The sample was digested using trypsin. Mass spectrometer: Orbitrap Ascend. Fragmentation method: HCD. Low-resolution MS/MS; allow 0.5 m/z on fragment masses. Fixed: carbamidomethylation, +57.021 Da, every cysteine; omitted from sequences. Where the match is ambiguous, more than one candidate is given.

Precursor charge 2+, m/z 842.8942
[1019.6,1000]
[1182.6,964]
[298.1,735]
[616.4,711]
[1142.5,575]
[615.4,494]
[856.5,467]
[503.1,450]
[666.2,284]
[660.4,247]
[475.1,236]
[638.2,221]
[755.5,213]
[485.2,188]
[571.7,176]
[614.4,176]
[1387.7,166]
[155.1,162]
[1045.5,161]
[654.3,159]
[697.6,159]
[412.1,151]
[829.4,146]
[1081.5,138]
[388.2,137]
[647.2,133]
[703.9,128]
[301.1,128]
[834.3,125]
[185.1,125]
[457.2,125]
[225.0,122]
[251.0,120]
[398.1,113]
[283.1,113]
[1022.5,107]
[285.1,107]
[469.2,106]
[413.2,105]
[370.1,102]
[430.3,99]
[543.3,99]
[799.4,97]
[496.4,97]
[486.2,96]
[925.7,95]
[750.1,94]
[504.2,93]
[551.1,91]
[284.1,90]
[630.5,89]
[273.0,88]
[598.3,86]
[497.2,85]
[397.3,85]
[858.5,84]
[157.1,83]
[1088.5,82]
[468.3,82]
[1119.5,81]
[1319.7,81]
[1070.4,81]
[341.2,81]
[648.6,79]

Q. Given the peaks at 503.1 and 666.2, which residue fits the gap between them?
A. Observed difference: 163.1. Matching residue: tyrosine (Y). Residue mass: 163.1.

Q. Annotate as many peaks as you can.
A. 185.1 is y1; 298.1 is y2; 654.3 is y5; 755.5 is y6; 856.5 is y7; 1019.6 is y8; 1182.6 is y9; 1319.7 is y10; 660.4 is y10²⁺; 703.9 is y11²⁺; 503.1 is b4; 666.2 is b5; 829.4 is b6; 1387.7 is b11; 485.2 is b4-H2O; 648.6 is b5-H2O; 251.0 is a2; 475.1 is a4; 638.2 is a5; 504.2 is b4 iso1

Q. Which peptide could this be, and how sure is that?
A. DYSHYYTTIQDLR(+10)
ID confidence: 99%

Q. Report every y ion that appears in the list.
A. y1, y2, y5, y6, y7, y8, y9, y10 and y11.